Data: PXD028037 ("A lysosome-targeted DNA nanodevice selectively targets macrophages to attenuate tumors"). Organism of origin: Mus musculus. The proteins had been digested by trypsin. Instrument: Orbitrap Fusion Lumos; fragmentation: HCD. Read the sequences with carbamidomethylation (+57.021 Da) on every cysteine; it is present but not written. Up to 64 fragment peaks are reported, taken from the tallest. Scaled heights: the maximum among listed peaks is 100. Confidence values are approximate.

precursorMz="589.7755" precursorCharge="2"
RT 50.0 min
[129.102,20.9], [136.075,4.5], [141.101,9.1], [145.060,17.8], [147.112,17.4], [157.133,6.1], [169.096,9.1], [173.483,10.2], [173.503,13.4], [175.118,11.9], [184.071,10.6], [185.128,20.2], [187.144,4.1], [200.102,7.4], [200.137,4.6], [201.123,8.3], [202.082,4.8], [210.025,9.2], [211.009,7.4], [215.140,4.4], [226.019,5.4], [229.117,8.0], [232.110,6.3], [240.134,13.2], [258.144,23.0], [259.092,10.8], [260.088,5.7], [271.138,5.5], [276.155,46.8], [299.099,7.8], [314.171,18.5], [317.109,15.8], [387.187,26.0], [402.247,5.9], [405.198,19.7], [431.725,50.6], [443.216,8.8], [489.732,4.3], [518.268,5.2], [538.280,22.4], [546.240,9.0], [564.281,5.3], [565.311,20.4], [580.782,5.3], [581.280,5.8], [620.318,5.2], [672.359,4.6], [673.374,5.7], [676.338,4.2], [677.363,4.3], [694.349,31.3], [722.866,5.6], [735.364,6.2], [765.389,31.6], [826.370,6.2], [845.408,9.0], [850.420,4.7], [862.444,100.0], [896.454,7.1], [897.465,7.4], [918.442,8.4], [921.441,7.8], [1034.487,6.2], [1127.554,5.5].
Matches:
#1 GSGDPAEYNLR 99%
PTMs: none | Chemical formula: C49H75N15O19 | Mass error: +0.1 ppm | Matched intensity: 44% | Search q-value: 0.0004 | Specificity: one end was not made by the enzyme
Marked peaks: 136.075 Imm-Y | 141.101 int(PA-CO) | 145.060 b2 | 169.096 int(PA) | 175.118 y1 | 184.071 b3-H2O | 202.082 b3 | 260.088 int(SGD) | 299.099 b4-H2O | 317.109 b4 | 402.247 y3 | 431.725 y7 2+ | 565.311 y4 | 676.338 y5-H2O | 694.349 y5 | 765.389 y6 | 845.408 y7-NH3 | 862.444 y7 | 1034.487 y9